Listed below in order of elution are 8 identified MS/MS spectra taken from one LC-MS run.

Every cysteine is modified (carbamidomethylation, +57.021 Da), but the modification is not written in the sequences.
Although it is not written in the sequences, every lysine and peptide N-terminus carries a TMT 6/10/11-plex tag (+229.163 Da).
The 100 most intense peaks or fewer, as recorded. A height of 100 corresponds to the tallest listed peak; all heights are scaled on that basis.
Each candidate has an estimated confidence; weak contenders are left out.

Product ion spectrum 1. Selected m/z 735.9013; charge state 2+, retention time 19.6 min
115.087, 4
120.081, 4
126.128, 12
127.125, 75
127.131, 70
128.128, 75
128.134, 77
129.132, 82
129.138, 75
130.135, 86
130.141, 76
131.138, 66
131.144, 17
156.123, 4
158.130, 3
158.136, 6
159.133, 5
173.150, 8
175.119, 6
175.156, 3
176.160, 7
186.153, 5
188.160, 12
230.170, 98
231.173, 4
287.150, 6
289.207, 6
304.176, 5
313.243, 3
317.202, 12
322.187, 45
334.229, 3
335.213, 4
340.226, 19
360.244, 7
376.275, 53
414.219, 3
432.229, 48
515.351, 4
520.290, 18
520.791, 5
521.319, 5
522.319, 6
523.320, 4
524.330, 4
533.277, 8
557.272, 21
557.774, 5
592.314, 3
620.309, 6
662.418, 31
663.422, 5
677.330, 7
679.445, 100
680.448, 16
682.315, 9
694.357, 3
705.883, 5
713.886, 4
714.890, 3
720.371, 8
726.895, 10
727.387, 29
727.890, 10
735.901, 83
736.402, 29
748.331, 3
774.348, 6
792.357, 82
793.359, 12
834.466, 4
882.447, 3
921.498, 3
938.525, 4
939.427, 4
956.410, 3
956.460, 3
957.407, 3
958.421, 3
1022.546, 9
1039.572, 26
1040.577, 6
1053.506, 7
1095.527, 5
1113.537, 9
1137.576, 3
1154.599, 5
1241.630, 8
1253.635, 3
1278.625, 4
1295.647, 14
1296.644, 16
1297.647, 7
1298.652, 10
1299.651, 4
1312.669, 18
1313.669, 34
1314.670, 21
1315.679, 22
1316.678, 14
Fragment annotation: 679.445 = y(3), 230.170 = tag ion, 130.135 = reporter, 735.901 = parent²⁺, 129.132 = reporter, 792.357 = b(6), 128.134 = reporter, 130.141 = reporter, 129.138 = reporter, 128.128 = reporter, 127.125 = reporter, 127.131 = reporter, 131.138 = reporter, 376.275 = y(1), 432.229 = b(2), 662.418 = y(3)-NH3, 727.387 = parent-NH3²⁺, 736.402 = parent²⁺ M+1, 1039.572 = y(7), 520.290 = y(7)²⁺, 131.144 = reporter, 680.448 = y(3) M+1, 126.128 = reporter, 793.359 = b(6) M+1, 317.202 = b(1), 726.895 = parent-H2O²⁺, 727.890 = parent-NH3²⁺ M+1, 1022.546 = y(7)-NH3, 533.277 = b(3), 677.330 = b(5), 289.207 = a(1), 620.309 = b(4), 1040.577 = y(7) M+1, 774.348 = b(6)-H2O, 1095.527 = b(8), 663.422 = y(3)-NH3 M+1, 520.791 = y(7)²⁺ M+1, 1154.599 = y(8), 304.176 = int FR, 515.351 = y(2)-NH3, 938.525 = y(6), 120.081 = imm(F), 231.173 = tag ion M+1, 939.427 = b(7), 834.466 = y(5)-NH3, 592.314 = a(4), 414.219 = b(2)-H2O, 921.498 = y(6)-NH3, 1137.576 = y(8)-NH3
Assignment: SDTSGDFRK
Assignment confidence: very strong, 99%
PTMs: only the fixed ones

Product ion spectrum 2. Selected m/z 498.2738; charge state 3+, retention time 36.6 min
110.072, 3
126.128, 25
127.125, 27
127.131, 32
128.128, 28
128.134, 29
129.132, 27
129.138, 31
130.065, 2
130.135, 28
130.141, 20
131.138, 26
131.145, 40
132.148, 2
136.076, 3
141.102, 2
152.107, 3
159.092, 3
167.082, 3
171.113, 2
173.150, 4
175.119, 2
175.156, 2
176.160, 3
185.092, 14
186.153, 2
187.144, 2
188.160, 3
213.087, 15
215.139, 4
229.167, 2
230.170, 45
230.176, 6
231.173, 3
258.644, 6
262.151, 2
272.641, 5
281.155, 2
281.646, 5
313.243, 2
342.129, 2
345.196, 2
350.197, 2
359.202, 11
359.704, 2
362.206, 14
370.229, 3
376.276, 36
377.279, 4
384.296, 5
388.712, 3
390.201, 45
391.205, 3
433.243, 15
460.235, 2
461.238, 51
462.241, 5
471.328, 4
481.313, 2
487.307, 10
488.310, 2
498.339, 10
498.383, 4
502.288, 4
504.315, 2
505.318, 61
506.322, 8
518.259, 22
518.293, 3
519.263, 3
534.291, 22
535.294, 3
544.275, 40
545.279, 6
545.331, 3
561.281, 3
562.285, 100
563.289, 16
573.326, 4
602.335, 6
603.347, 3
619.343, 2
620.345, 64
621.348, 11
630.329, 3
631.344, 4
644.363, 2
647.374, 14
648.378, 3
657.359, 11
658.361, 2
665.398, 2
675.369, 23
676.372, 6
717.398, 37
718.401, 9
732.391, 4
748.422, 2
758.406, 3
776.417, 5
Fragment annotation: 562.285 = b(3), 620.345 = y(3), 505.318 = y(2), 461.238 = b(2), 390.201 = b(1), 230.170 = tag ion, 544.275 = b(3)-H2O, 131.145 = reporter, 717.398 = y(4), 376.276 = y(1), 127.131 = reporter, 129.138 = reporter, 128.134 = reporter, 128.128 = reporter, 130.135 = reporter, 127.125 = reporter, 129.132 = reporter, 131.138 = reporter, 126.128 = reporter, 675.369 = b(4), 534.291 = a(3), 130.141 = reporter, 563.289 = b(3) M+1, 213.087 = int PD, 433.243 = a(2), 647.374 = a(4), 362.206 = a(1), 185.092 = int PD-CO, 359.202 = y(4)²⁺, 657.359 = b(4)-H2O, 621.348 = y(3) M+1, 487.307 = y(2)-H2O, 718.401 = y(4) M+1, 506.322 = y(2) M+1, 545.279 = b(3)-H2O M+1, 602.335 = y(3)-H2O, 676.372 = b(4) M+1, 462.241 = b(2) M+1, 776.417 = b(5), 215.139 = int TI, 377.279 = y(1) M+1, 391.205 = b(1) M+1, 535.294 = a(3) M+1, 758.406 = b(5)-H2O, 648.378 = a(4) M+1, 231.173 = tag ion M+1, 350.197 = y(4)-H2O²⁺, 342.129 = int PDE, 359.704 = y(4)²⁺ M+1, 658.361 = b(4)-H2O M+1, 187.144 = int TI-CO, 132.148 = reporter M+1, 488.310 = y(2)-H2O M+1, 748.422 = a(5)
Assignment: CATITPDEK
Assignment confidence: very strong, 99%
PTMs: only the fixed ones
From protein: Isocitrate dehydrogenase [NADP] cytoplasmic (IDH1, O75874)
Species: Homo sapiens

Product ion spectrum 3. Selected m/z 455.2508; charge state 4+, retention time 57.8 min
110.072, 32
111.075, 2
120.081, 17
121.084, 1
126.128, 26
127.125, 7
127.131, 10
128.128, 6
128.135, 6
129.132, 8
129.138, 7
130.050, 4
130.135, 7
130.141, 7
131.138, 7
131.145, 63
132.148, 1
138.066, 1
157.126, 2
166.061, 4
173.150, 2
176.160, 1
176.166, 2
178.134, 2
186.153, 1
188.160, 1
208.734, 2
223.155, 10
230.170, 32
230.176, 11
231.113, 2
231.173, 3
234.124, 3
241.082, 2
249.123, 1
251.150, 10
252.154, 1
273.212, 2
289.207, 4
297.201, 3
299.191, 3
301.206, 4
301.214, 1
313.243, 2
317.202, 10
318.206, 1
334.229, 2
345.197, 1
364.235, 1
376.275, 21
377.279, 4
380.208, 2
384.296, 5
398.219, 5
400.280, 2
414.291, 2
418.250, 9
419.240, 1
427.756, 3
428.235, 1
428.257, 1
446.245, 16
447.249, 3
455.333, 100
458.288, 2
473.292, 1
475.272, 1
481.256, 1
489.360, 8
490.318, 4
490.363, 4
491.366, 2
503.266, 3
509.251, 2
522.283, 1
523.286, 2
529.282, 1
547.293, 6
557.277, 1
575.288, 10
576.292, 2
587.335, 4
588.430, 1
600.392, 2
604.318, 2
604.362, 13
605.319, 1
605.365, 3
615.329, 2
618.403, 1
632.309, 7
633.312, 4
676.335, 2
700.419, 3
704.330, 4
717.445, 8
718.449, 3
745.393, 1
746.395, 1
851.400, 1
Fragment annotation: 131.145 = reporter, 230.170 = tag ion, 110.072 = imm(H), 126.128 = reporter, 376.275 = y(1), 120.081 = imm(F), 446.245 = b(2), 604.362 = y(3), 127.131 = reporter, 317.202 = b(1), 575.288 = b(3), 251.150 = int IH, 223.155 = int IH-CO, 418.250 = a(2), 717.445 = y(4), 129.132 = reporter, 130.135 = reporter, 127.125 = reporter, 129.138 = reporter, 131.138 = reporter, 130.141 = reporter, 128.128 = reporter, 128.135 = reporter, 547.293 = a(3), 398.219 = int FIH, 377.279 = y(1) M+1, 289.207 = a(1), 490.318 = y(2), 587.335 = y(3)-NH3, 704.330 = b(4), 427.756 = y(5)²⁺, 605.365 = y(3) M+1, 718.449 = y(4) M+1, 231.173 = tag ion M+1, 447.249 = b(2) M+1, 700.419 = y(4)-NH3, 111.075 = imm(H) M+1, 676.335 = a(4), 576.292 = b(3) M+1, 851.400 = b(5), 419.240 = y(5)-NH3²⁺, 557.277 = b(3)-H2O, 121.084 = imm(F) M+1, 364.235 = int IHI, 428.235 = b(2)-H2O, 473.292 = y(2)-NH3, 132.148 = reporter M+1, 428.257 = y(5)²⁺ M+1, 252.154 = int IH M+1, 318.206 = b(1) M+1
Assignment: SEEEFIHINNK
Assignment confidence: very strong, 99%
PTMs: only the fixed ones
From protein: Lysine--tRNA ligase (KARS1, Q15046)
Species: Homo sapiens

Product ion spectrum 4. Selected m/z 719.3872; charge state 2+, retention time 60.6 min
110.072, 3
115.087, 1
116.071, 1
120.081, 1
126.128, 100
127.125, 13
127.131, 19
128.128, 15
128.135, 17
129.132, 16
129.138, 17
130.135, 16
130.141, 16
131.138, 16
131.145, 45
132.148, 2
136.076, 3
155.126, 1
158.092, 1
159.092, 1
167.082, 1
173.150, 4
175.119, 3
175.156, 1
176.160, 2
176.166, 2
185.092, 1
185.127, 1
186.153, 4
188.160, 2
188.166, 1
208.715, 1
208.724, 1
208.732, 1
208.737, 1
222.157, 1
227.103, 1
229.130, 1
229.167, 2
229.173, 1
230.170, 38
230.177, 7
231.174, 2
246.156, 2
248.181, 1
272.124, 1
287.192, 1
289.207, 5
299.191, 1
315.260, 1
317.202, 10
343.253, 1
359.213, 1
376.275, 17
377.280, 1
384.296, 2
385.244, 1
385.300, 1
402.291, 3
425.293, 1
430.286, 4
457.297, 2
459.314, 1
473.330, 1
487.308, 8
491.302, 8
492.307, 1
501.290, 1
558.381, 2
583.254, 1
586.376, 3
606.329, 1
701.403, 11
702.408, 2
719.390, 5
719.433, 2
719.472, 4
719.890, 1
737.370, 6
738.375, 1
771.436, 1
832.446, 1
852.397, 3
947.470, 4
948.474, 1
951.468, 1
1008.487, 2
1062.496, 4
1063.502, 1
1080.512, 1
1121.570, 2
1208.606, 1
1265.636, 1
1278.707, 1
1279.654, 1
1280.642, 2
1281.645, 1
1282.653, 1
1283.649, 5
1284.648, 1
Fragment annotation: 126.128 = reporter, 131.145 = reporter, 230.170 = tag ion, 127.131 = reporter, 376.275 = y(1), 128.135 = reporter, 129.138 = reporter, 130.135 = reporter, 131.138 = reporter, 130.141 = reporter, 129.132 = reporter, 128.128 = reporter, 127.125 = reporter, 701.403 = b(5), 317.202 = b(1), 487.308 = b(3), 491.302 = y(2), 737.370 = y(4), 719.390 = parent²⁺, 289.207 = a(1), 1062.496 = b(8), 947.470 = b(7), 430.286 = b(2), 852.397 = y(5), 586.376 = b(4), 402.291 = a(2), 558.381 = a(4), 132.148 = reporter M+1, 1008.487 = y(7), 231.174 = tag ion M+1, 1121.570 = y(8), 702.408 = b(5) M+1, 606.329 = y(3), 719.890 = parent²⁺ M+1, 948.474 = b(7) M+1, 377.280 = y(1) M+1, 738.375 = y(4) M+1, 832.446 = b(6), 459.314 = a(3), 492.307 = y(2) M+1, 272.124 = int GVD, 951.468 = y(6), 1063.502 = b(8) M+1
Assignment: SLGVDMDDK
Assignment confidence: very strong, 99%
PTMs: only the fixed ones
From protein: GTP-binding protein 4 (GTPBP4, Q9BZE4)
Species: Homo sapiens

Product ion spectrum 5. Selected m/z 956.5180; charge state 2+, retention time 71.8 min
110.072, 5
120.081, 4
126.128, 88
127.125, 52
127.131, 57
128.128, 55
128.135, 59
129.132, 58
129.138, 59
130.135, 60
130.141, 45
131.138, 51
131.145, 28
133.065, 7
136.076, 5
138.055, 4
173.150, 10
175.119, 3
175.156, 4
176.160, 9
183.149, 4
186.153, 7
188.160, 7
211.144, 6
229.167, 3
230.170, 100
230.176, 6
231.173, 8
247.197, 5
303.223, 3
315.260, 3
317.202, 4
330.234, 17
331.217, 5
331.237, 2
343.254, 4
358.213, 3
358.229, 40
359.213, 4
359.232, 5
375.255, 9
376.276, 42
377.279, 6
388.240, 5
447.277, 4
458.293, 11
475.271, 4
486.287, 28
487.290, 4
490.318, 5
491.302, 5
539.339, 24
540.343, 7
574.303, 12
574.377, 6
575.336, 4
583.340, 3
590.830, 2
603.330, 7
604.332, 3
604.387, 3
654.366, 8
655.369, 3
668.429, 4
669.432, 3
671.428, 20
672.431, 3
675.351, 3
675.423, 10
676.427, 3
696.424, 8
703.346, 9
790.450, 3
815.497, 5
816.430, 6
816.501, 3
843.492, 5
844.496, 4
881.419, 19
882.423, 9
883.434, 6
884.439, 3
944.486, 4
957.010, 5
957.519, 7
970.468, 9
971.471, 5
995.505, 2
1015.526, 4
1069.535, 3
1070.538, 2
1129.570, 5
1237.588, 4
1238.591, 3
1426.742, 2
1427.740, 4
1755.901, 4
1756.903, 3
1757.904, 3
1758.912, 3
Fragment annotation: 230.170 = tag ion, 126.128 = reporter, 130.135 = reporter, 128.135 = reporter, 129.138 = reporter, 129.132 = reporter, 127.131 = reporter, 128.128 = reporter, 127.125 = reporter, 131.138 = reporter, 130.141 = reporter, 376.276 = y(1), 358.229 = b(1), 131.145 = reporter, 486.287 = b(2), 539.339 = y(2), 330.234 = a(1), 458.293 = a(2), 970.468 = y(7), 231.173 = tag ion M+1, 696.424 = b(4), 654.366 = y(3), 540.343 = y(2) M+1, 377.279 = y(1) M+1, 815.497 = a(5), 971.471 = y(7) M+1, 359.232 = b(1) M+1, 136.076 = imm(Y), 843.492 = b(5), 844.496 = b(5) M+1, 120.081 = imm(F), 668.429 = a(4), 487.290 = b(2) M+1, 655.369 = y(3) M+1, 1069.535 = y(8), 816.501 = a(5) M+1, 358.213 = int PLF, 583.340 = b(3), 669.432 = a(4) M+1, 1070.538 = y(8) M+1, 1426.742 = y(11), 331.237 = a(1) M+1
Assignment: QQPLFVSGGDDYK
Assignment confidence: very strong, 99%
PTMs: only the fixed ones
From protein: Coatomer subunit alpha (COPA, P53621)
Species: Homo sapiens

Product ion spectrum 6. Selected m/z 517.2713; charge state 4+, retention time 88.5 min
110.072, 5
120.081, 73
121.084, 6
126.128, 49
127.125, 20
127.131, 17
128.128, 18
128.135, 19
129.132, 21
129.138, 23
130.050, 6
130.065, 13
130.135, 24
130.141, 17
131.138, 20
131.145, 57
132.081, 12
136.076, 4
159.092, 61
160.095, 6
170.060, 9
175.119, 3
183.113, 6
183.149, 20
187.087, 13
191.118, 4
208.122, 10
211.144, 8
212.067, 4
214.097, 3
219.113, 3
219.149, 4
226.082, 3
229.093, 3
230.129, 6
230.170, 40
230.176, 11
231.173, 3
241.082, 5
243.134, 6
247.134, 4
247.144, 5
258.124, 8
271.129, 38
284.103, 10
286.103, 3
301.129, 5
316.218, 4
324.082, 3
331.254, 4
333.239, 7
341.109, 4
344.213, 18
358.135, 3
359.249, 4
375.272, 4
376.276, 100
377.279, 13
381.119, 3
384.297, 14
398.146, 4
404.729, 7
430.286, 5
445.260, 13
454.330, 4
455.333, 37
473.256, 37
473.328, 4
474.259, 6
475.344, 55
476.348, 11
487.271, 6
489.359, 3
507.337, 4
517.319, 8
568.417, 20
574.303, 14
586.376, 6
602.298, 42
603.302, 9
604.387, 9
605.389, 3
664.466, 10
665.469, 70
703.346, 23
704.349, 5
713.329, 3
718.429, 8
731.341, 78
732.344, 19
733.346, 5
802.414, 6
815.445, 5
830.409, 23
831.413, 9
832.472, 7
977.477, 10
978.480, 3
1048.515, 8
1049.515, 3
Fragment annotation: 376.276 = y(1), 731.341 = b(4), 120.081 = imm(F), 159.092 = imm(W), 131.145 = reporter, 475.344 = y(2), 126.128 = reporter, 602.298 = b(3), 230.170 = tag ion, 473.256 = b(2), 130.135 = reporter, 129.138 = reporter, 703.346 = a(4), 830.409 = b(5), 129.132 = reporter, 131.138 = reporter, 127.125 = reporter, 732.344 = b(4) M+1, 128.135 = reporter, 344.213 = b(1), 128.128 = reporter, 127.131 = reporter, 130.141 = reporter, 574.303 = a(3), 377.279 = y(1) M+1, 445.260 = a(2), 476.348 = y(2) M+1, 977.477 = b(6), 604.387 = y(3), 603.302 = b(3) M+1, 831.413 = b(5) M+1, 258.124 = int AW, 1048.515 = b(7), 718.429 = y(4), 832.472 = y(5), 230.129 = int AW-CO, 586.376 = y(3)-H2O, 160.095 = imm(W) M+1, 474.259 = b(2) M+1, 121.084 = imm(F) M+1, 802.414 = a(5), 301.129 = int WN, 704.349 = a(4) M+1, 815.445 = y(5)-NH3, 733.346 = b(4) M+2, 247.144 = int VF, 316.218 = a(1), 219.149 = int VF-CO, 191.118 = int FA-CO, 359.249 = y(1)-NH3, 229.093 = int NN, 978.480 = b(6) M+1, 1049.515 = b(7) M+1, 713.329 = b(4)-H2O, 219.113 = int FA, 358.135 = int NNE, 231.173 = tag ion M+1, 605.389 = y(3) M+1
Assignment: NEEEVFAWNNEVK
Assignment confidence: very strong, 99%
PTMs: only the fixed ones
From protein: Alpha-aminoadipic semialdehyde dehydrogenase (ALDH7A1, P49419)
Species: Homo sapiens

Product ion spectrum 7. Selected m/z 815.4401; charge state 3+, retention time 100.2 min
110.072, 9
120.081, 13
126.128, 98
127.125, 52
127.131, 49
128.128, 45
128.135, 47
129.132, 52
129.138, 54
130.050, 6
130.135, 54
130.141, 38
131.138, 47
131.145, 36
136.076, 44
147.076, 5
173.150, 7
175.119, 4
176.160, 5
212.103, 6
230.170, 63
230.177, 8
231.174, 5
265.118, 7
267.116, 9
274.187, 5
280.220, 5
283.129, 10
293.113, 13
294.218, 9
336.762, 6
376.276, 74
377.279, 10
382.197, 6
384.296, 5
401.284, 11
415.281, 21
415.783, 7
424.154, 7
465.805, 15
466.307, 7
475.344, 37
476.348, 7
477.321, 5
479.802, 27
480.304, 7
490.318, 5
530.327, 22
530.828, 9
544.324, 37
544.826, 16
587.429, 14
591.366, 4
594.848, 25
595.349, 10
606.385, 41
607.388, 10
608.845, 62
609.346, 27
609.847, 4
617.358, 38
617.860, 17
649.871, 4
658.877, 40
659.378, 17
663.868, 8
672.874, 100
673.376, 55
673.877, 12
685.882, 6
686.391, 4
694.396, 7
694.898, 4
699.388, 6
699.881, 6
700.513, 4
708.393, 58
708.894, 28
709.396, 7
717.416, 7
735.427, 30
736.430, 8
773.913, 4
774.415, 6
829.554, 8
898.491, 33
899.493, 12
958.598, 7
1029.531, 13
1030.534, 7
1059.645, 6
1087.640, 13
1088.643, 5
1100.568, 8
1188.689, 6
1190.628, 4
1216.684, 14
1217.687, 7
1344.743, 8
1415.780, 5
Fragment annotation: 672.874 = b(7)²⁺, 126.128 = reporter, 376.276 = y(1), 230.170 = tag ion, 608.845 = b(6)²⁺, 708.393 = b(8)²⁺, 673.376 = b(7)²⁺ M+1, 129.138 = reporter, 130.135 = reporter, 129.132 = reporter, 127.125 = reporter, 127.131 = reporter, 128.135 = reporter, 131.138 = reporter, 128.128 = reporter, 136.076 = imm(Y), 606.385 = y(3), 130.141 = reporter, 475.344 = y(2), 544.324 = b(5)²⁺, 131.145 = reporter, 898.491 = y(5), 735.427 = y(4), 708.894 = b(8)²⁺ M+1, 609.346 = b(6)²⁺ M+1, 479.802 = b(4)²⁺, 415.281 = b(3)²⁺, 544.826 = b(5)²⁺ M+1, 1216.684 = b(6), 587.429 = b(1), 293.113 = int YE, 1029.531 = y(6), 1087.640 = b(5), 899.493 = y(5) M+1, 673.877 = b(7)²⁺ M+2, 377.279 = y(1) M+1, 607.388 = y(3) M+1, 294.218 = b(1)²⁺, 663.868 = b(7)-H2O²⁺, 829.554 = b(3), 1100.568 = y(7), 1344.743 = b(7), 736.430 = y(4) M+1, 1217.687 = b(6) M+1, 709.396 = b(8)²⁺ M+2, 265.118 = int YE-CO, 480.304 = b(4)²⁺ M+1, 415.783 = b(3)²⁺ M+1, 958.598 = b(4), 1030.534 = y(6) M+1, 424.154 = int MYE, 476.348 = y(2) M+1, 717.416 = y(4)-H2O, 1059.645 = a(5), 774.415 = b(9)²⁺ M+1, 699.881 = b(8)-NH3²⁺, 1188.689 = a(6), 699.388 = b(8)-H2O²⁺, 1415.780 = b(8), 1088.643 = b(5) M+1, 231.174 = tag ion M+1, 700.513 = b(2), 609.847 = b(6)²⁺ M+2, 773.913 = b(9)²⁺
Assignment: KLEEEEQAMYEMVK
Assignment confidence: very strong, 99%
PTMs: only the fixed ones
From protein: LEM domain-containing protein 2 (LEMD2, Q8NC56)
Species: Homo sapiens

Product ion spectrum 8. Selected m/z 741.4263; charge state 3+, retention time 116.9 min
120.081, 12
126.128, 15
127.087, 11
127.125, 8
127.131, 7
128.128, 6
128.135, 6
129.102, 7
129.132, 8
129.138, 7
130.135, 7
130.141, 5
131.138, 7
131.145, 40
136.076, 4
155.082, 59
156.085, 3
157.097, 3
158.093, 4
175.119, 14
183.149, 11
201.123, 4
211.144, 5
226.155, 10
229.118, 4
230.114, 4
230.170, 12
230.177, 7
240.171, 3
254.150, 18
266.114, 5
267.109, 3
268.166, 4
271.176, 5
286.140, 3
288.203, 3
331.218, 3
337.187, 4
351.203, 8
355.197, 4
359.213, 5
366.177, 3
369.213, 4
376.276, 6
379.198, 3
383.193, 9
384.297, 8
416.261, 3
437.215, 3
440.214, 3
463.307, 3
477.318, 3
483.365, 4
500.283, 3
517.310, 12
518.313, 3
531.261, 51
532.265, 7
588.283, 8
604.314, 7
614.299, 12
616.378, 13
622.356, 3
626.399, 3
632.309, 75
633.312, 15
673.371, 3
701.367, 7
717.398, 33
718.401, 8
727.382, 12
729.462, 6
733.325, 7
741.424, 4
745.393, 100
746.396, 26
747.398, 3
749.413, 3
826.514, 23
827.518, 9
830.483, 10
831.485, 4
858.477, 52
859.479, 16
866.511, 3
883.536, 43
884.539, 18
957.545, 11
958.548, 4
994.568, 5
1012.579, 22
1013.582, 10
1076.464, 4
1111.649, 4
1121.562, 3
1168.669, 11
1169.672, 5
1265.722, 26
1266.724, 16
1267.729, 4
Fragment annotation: 745.393 = b(5), 632.309 = b(4), 155.082 = int PG, 858.477 = b(6), 531.261 = b(3), 883.536 = y(8), 131.145 = reporter, 717.398 = a(5), 1265.722 = y(12), 746.396 = b(5) M+1, 826.514 = y(7), 1012.579 = y(9), 254.150 = int VPG, 884.539 = y(8) M+1, 859.479 = b(6) M+1, 1266.724 = y(12) M+1, 126.128 = reporter, 633.312 = b(4) M+1, 175.119 = y(1), 616.378 = y(5), 614.299 = b(4)-H2O, 517.310 = y(4), 727.382 = b(5)-H2O, 230.170 = tag ion, 183.149 = int PI-CO, 1168.669 = y(11), 127.087 = int PG-CO, 957.545 = b(7), 1013.582 = y(9) M+1, 830.483 = a(6), 383.193 = int PGVE, 827.518 = y(7) M+1, 718.401 = a(5) M+1, 127.125 = reporter, 129.132 = reporter, 129.138 = reporter, 131.138 = reporter, 532.265 = b(3) M+1, 130.135 = reporter, 129.102 = int GV-CO, 604.314 = a(4), 127.131 = reporter, 128.128 = reporter, 729.462 = y(6), 128.135 = reporter, 1169.672 = y(11) M+1, 359.213 = b(1), 211.144 = int PI, 994.568 = y(9)-H2O, 130.141 = reporter, 271.176 = y(2)-NH3, 230.114 = int TQ, 1111.649 = y(10), 958.548 = b(7) M+1, 201.123 = int VT, 1267.729 = y(12) M+2, 268.166 = int GPI, 229.118 = int VE, 158.093 = y(1)-NH3, 831.485 = a(6) M+1, 741.424 = parent³⁺, 440.214 = int PGVEG, 157.097 = int GV, 500.283 = y(4)-NH3, 416.261 = y(3), 286.140 = int GVE, 518.313 = y(4) M+1, 747.398 = b(5) M+2, 331.218 = a(1), 866.511 = y(8)-NH3, 288.203 = y(2), 156.085 = int PG M+1
Assignment: EGDTIIVPGVEGPIVTQIR
Assignment confidence: very strong, 99%
PTMs: only the fixed ones
From protein: Eukaryotic translation initiation factor 5B (EIF5B, O60841)
Species: Homo sapiens

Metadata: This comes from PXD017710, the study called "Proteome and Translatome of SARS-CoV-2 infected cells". In terms of species, the sample is from Homo sapiens. The sample: run type: fraction series; material: cells; fraction: 3. enzyme=trypsin. Spectra were acquired by HCD fragmentation; the instrument was Q Exactive HF.